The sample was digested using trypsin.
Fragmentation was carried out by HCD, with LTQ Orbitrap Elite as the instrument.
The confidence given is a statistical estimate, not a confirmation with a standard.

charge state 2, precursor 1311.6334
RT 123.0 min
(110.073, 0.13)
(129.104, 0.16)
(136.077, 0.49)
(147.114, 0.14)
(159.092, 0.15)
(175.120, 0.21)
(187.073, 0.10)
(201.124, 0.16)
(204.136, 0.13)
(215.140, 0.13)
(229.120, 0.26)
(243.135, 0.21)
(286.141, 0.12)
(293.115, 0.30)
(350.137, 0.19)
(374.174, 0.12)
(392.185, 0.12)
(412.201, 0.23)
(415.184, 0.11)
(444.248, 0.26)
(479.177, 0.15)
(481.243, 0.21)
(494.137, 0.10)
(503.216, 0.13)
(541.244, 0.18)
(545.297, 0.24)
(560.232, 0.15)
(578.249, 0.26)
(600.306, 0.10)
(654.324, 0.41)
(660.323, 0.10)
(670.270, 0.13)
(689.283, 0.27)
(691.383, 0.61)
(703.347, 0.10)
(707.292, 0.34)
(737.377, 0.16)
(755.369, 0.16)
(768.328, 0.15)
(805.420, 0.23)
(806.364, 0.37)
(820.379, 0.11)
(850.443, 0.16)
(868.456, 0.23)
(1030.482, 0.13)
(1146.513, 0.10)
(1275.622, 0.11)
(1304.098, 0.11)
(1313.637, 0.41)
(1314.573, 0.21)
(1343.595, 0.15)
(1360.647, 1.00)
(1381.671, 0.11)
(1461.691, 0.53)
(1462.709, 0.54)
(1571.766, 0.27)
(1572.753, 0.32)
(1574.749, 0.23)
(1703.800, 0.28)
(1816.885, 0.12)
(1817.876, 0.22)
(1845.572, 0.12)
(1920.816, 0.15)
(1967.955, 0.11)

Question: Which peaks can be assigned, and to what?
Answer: 129.104 -> y1-H2O, 136.077 -> Imm-Y, 147.114 -> y1, 187.073 -> int(EG), 201.124 -> a2, 204.136 -> y2, 215.140 -> int(LT), 229.120 -> b2, 243.135 -> int(IE), 286.141 -> int(GEV), 293.115 -> int(YE), 350.137 -> int(YEG), 374.174 -> b3-H2O, 392.185 -> b3, 415.184 -> int(EGEV), 479.177 -> int(YEGE), 481.243 -> y5, 503.216 -> b4-H2O, 560.232 -> b5-H2O, 578.249 -> b5, 670.270 -> int(PEEAEN), 689.283 -> b6-H2O, 691.383 -> y7, 707.292 -> b6, 805.420 -> y8, 806.364 -> b7, 1030.482 -> b9-H2O, 1343.595 -> y13-NH3, 1360.647 -> y13, 1461.691 -> y14, 1703.800 -> y16, 1816.885 -> y17, 1817.876 -> y17 M+1

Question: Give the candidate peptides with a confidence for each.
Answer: EVYEGEVIELTPEEAENPLGGYGK (confident, 99%)

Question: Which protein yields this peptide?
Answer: RuvB-like helicase 1 (RVB1, Q5A0W7), residues 132 to 155.